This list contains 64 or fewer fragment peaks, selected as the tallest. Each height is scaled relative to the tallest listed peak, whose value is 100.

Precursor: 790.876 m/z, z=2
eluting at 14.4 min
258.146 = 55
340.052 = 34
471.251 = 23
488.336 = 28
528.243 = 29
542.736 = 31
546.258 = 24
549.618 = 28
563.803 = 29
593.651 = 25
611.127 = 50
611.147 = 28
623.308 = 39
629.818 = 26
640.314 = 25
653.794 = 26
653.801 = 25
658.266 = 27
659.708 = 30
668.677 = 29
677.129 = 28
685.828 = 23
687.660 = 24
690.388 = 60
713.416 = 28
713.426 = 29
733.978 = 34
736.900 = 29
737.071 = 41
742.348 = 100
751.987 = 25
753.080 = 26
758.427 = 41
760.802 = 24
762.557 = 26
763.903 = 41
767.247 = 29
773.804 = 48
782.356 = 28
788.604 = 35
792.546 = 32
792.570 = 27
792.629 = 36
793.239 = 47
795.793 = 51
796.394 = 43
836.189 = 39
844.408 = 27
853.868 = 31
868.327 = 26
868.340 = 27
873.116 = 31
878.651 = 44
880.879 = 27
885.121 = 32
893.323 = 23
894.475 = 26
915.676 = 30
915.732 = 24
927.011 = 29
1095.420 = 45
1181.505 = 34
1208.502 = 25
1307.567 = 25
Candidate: PPQDGEDEPELVQK
Certainty: low, 60%
Precursor neutral mass: 1579.737 Da
Marked peaks: y2-NH3+ (258.146); y6+ (713.416); y13++ (742.348); parent-NH3++ (782.356); b8+ (868.327)

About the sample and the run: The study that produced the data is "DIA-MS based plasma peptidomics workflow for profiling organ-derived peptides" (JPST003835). Sample organism: Mus musculus. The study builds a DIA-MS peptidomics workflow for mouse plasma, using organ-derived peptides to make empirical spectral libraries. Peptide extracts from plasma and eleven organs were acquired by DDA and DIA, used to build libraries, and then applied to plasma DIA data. Conditions of this sample: material: liver; extract: endogenous peptide extract. Protease digestion: not performed. Acquisition was done on timsTOF HT.